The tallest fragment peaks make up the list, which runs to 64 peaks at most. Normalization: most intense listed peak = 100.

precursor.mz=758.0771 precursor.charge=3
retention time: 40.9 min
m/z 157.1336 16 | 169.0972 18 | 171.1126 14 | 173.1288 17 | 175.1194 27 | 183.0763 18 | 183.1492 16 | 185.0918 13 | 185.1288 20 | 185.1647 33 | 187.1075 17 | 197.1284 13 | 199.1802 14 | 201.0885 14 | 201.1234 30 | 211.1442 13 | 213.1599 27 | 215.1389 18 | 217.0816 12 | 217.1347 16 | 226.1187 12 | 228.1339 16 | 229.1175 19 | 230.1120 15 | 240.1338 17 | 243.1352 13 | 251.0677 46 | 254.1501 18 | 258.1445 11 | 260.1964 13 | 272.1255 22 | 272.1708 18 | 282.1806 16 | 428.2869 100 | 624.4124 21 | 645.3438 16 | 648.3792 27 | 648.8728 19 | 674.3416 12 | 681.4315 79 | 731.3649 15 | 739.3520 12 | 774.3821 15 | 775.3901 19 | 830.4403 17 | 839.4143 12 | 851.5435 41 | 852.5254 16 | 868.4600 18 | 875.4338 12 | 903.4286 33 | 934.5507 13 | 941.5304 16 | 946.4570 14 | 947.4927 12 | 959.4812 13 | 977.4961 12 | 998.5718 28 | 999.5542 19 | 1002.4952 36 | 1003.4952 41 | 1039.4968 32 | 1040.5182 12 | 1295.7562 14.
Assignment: IASYSVAGVEPSIM[Oxidation]GIGPVPAIK
Conf.: fairly high, 90%
Modified residues: oxidation on M14
Elemental formula: C103H170N24O31S
Calculated monoisotopic mass: 2271.2185 Da
Precursor mass error: -4.0 ppm
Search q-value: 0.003
Measured neutral mass: 2271.209 Da
Ions assigned: 157.1336 (a2); 185.1288 (b2); 228.1339 (VAG internal); 240.1338 (SVA-H2O internal); 254.1501 (b3-H2O); 258.1445 (SVA internal); 260.1964 (y2); 282.1806 (PAI internal); 428.2869 (y4); 624.4124 (y6); 648.3792 (y13^2); 674.3416 (b7-H2O); 681.4315 (y7); 731.3649 (b8-H2O); 830.4403 (b9-H2O); 851.5435 (y9); 959.4812 (b10-H2O); 977.4961 (b10); 998.5718 (y10); 1295.7562 (y13)

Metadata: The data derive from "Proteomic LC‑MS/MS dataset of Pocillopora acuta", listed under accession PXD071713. Sampled organism(s): Pocillopora acuta. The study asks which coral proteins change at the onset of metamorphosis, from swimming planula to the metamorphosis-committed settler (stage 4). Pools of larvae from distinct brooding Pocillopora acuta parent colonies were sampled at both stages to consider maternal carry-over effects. Digested with trypsin. Mass spectrometer Q Exactive HF, fragmentation HCD.